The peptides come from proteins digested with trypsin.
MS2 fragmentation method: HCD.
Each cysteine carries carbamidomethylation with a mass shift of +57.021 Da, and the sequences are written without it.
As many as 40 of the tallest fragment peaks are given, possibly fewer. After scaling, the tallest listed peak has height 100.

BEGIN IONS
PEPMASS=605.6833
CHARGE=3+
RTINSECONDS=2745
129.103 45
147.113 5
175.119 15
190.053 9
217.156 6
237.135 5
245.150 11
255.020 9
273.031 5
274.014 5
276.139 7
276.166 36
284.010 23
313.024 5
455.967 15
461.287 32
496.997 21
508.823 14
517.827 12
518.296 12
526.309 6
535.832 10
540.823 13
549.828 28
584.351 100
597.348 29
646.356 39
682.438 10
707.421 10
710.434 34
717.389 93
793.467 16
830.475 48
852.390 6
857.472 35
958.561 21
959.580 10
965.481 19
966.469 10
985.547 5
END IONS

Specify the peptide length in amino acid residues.
A total of 16 residues.

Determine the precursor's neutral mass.
It is 1814.028 Da, since (m/z − 1.00728) × 3 gives that value.

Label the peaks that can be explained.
{"175.119": "y1", "276.166": "y2", "518.296": "y4", "646.356": "y5", "717.389": "y6", "830.475": "y7", "958.561": "y8", "526.309": "b5", "597.348": "b6", "710.434": "b7", "857.472": "b8", "985.547": "b9", "549.828": "b10++", "793.467": "b8-CH4SO", "540.823": "b10-H2O++", "682.438": "a7", "584.351": "parent-CH4SO+++", "276.139": "int M[Oxidation]K"}

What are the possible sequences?
* IRANAALM[Oxidation]KLAQLETR, probability 99%

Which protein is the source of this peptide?
Uncharacterized protein C19orf44 (C19orf44, Q9H6X5), residues 88 to 103.

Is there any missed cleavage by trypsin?
Yes: after R2 and K9 (2 in all).